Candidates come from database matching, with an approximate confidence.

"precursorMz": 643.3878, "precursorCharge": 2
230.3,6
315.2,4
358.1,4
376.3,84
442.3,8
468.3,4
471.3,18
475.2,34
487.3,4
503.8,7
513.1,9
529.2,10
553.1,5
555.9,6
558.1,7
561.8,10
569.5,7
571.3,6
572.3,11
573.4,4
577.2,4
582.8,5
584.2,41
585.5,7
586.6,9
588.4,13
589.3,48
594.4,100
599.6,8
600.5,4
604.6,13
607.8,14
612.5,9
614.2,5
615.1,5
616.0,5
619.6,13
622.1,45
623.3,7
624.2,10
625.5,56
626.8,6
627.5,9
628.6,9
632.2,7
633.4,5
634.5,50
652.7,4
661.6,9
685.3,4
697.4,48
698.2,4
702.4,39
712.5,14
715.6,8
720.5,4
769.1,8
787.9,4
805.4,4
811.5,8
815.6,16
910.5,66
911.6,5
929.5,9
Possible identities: {"[TMT6plex]-QILNIVDK[GG]": "99%"}
Modified residues: a TMT 6/10/11-plex tag on the N-terminus and a diglycine remnant of ubiquitin on K8; Monoisotopic mass: 1284.7604 Da; Stretches of unproven order: Q1-I2, D7-K8
Fragment ions:
376.3: y2+
471.3: b2+
475.2: y3+
571.3: y4-NH3+
584.2: b3+
588.4: y4+
634.5: precursor-H2O++
685.3: y5-NH3+
702.4: y5+
811.5: b5+
815.6: y6+
910.5: b6+

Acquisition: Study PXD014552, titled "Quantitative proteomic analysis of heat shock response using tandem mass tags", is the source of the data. The origin of the sample is Saccharomyces cerevisiae. Yeast proteome changes during the heat shock response were quantified with TMT 2-plex labelling to assess the precision of peptide-level quantitation using multinotch MS3. Each labelled mix combines two conditions, was fractionated by basic-pH reversed-phase chromatography, and was analysed as a series of fractions; three such experiments were run. Experimental condition: run type: fraction series; method: TMT 2-plex, multinotch SPS-MS3, Orbitrap Fusion; fraction: super-fraction 1. Low-resolution MS/MS; allow 0.5 m/z on fragment masses.